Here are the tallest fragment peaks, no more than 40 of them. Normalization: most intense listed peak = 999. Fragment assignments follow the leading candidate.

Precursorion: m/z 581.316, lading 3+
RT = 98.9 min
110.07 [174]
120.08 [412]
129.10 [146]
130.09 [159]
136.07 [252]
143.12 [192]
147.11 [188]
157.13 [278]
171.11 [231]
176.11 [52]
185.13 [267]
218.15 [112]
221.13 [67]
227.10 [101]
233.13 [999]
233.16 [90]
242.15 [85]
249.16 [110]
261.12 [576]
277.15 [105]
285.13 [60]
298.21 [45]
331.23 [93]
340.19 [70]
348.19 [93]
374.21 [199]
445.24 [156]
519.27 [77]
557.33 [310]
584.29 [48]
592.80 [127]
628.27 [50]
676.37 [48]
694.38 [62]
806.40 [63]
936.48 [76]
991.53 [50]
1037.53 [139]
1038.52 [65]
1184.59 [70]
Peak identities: {"y1": 147.11, "y2": 218.15, "y3": 331.23, "y5": 557.33, "y6": 694.38, "y9": 936.48, "y10": 1037.53, "y10²⁺": 519.27, "y11": 1184.59, "y11²⁺": 592.80, "b2": 261.12, "b3": 374.21, "b4": 445.24, "y1-H2O": 129.10, "y1-NH3": 130.09, "y6-H2O": 676.37, "y11-NH3²⁺": 584.29, "a2": 233.13, "int LA-CO": 157.13, "int LA": 185.13, "int PE": 227.10, "int YL-CO": 249.16, "int YL": 277.15, "int LAI": 298.21, "int PEL": 340.19, "int YLA": 348.19, "imm. H": 110.07, "imm. F": 120.08, "imm. Y": 136.07}
Candidate: PYLAIFTGNAHPELAK [99%]
Share of listed intensity explained: 85%
Bonds covered: 11 of 15
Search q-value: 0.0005
Precursor neutral mass: 1740.926 Da
Residues whose order the peaks leave open: P1-Y2, G8-A10, P12-E13

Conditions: The protein sample was treated with trypsin for digestion. The mass spectrometer used was Q Exactive, with HCD as the fragmentation method.